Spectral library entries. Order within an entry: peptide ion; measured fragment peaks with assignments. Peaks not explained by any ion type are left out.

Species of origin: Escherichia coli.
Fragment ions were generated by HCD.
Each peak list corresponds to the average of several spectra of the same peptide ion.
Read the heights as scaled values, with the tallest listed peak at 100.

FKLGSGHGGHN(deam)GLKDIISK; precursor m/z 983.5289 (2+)
974.532	100 prec-18^2
866.967	78 b17^2
1093.525	72 b11
873.547	60 y8
978.497	42 b10
810.426	40 b16^2
988.575	34 y9
845.953	34 y17^2
460.317	32 y4
347.232	27 y3
910.483	26 b18^2
234.147	25 y2
1506.766	23 b15
727.399	21 b7
1239.677	20 y12
789.413	20 y16^2
575.344	19 y5
753.884	17 b15^2
857.958	17 b17-18^2
Estimated confidence: high, 98%